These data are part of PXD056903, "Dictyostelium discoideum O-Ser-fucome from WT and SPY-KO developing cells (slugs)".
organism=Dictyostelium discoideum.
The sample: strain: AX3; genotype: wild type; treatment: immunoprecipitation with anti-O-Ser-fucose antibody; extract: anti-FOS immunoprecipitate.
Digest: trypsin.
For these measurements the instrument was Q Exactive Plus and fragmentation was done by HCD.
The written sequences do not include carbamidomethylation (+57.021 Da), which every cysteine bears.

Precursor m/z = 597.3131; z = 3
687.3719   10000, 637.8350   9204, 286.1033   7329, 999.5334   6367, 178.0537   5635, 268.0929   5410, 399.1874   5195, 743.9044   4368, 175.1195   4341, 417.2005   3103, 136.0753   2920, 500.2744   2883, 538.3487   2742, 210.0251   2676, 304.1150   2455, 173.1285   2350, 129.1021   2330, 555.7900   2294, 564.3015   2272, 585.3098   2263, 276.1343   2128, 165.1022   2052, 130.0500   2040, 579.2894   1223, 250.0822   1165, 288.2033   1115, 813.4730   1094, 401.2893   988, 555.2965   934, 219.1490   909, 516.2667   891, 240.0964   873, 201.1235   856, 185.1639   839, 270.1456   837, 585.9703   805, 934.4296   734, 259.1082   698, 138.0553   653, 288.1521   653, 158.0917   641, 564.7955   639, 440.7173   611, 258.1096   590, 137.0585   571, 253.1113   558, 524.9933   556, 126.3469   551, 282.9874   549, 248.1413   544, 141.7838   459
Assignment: [Acetyl]-SSSLVFQGEFQHIIR (99%)
Mods: acetylation on the N-terminus | Calculated mass: 1788.9159 Da | Precursor error: +0.9 ppm | Backbone bonds with an ion: 11 of 14 | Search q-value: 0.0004 | From protein: Small ribosomal subunit protein uS13 (rps18, Q869U7) | Taxon: Dictyostelium discoideum
Ion assignments:
175.12 y1 +R
288.20 y2 +I
401.29 y3 +I
538.35 y4 +H
813.47 y6 +FQ
999.53 y8 +GE
500.27 y8 2+
564.30 y9 2+ +Q
637.84 y10 2+ +F
687.37 y11 2+ +V
743.90 y12 2+ +L
130.05 b1 +[Acetyl]-S
304.12 b3 +SS
417.20 b4 +L
516.27 b5 +V
158.09 y1-NH3
555.30 y9-H2O 2+
555.79 y9-NH3 2+
286.10 b3-H2O
399.19 b4-H2O
173.13 internal SL-CO
201.12 internal SL
248.14 internal FQ-CO
276.13 internal FQ